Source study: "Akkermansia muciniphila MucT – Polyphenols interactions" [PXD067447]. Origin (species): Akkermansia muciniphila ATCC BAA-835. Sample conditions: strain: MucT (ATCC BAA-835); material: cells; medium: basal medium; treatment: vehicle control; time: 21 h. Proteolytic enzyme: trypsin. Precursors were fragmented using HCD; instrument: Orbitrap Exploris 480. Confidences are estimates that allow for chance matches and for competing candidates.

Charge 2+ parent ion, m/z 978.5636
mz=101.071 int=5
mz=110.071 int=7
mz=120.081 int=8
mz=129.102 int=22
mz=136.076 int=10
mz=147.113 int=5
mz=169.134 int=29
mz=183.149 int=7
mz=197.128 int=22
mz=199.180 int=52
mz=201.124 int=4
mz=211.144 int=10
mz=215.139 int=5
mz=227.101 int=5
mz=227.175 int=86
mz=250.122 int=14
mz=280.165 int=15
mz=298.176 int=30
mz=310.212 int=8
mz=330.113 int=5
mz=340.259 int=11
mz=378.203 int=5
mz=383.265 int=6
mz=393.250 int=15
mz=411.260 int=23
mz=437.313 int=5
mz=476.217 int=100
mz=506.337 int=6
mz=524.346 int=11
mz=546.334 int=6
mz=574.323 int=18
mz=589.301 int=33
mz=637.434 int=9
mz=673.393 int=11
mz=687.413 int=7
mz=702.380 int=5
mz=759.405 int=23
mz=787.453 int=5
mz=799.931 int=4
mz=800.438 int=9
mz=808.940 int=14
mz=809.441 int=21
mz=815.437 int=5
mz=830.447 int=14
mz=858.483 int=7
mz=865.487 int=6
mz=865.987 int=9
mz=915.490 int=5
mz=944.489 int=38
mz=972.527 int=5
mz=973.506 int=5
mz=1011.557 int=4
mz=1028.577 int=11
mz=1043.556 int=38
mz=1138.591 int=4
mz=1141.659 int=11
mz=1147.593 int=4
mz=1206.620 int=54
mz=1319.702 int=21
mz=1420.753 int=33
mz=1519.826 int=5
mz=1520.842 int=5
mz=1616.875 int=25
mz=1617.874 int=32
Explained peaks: 129.102 -> y1-18, 136.076 -> Imm-Y, 147.113 -> y1, 169.134 -> int PV-28, 183.149 -> int LP-28, 197.128 -> int PV, 199.180 -> a2, 201.124 -> int VT, 211.144 -> int LP, 215.139 -> int TL, 227.101 -> int PE, 227.175 -> b2, 250.122 -> y2, 280.165 -> int PVT-18, 298.176 -> int PVT, 310.212 -> int LPV, 330.113 -> int PEC, 340.259 -> b3, 378.203 -> int TLY, 411.260 -> int LPVT, 437.313 -> b4, 476.217 -> y4, 574.323 -> int PVTLY, 589.301 -> y5, 637.434 -> b6, 673.393 -> int PVTLYV, 702.380 -> y6, 759.405 -> y7, 799.931 -> y15-18(2+), 808.940 -> y15(2+), 809.441 -> y15(2+) 13C, 830.447 -> y8, 865.487 -> y16(2+), 865.987 -> y16(2+) 13C, 944.489 -> y9, 1043.556 -> y10, 1206.620 -> y11, 1319.702 -> y12, 1420.753 -> y13, 1519.826 -> y14, 1520.842 -> y14 13C, 1616.875 -> y15, 1617.874 -> y15 13C
Proposed sequence: LILPVTLYVNAGILPECK
Confidence: secure, 99%
Precursor mass error: -2.0 ppm
Matched intensity: 86%
Backbone bonds with an ion: 15 of 17
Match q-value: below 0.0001
Source protein: Biotin/lipoyl attachment domain-containing protein (Amuc_0947, B2UQP4)
Neutral mass: 1955.113 Da
Order not fixed by the main ion series: P15-E16